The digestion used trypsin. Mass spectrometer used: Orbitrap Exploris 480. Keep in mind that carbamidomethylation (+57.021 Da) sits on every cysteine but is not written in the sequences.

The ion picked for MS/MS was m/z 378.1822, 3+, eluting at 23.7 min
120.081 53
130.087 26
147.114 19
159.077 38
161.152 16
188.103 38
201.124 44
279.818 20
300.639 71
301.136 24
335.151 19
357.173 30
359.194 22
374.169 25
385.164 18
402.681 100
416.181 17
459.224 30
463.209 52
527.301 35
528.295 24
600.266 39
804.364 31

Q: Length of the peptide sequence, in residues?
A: 9 residues in total.

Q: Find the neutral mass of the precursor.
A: M = (m/z − 1.00728) × 3 = 1131.525 Da.

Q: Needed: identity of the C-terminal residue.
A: Arginine, i.e. R.

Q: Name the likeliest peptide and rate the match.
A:
1) NTLGFHQCR	99%

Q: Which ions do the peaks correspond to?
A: y6 2+ 402.68, y4 2+ 300.64, immonium F 120.08, y3 463.21, y4 600.27, a2 188.10, y6 804.36, y7 2+ 459.22, y5 2+ 374.17, y2 335.15

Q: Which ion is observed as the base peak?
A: Ion y6 2+ is the peak at m/z 402.681: the last 6 residues (GFHQCR), charge 2+.

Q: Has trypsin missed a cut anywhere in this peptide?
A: No site was missed.

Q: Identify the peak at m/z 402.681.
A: The ion at m/z 402.681 is y6 2+, corresponding to the last 6 residues (GFHQCR), charge 2+.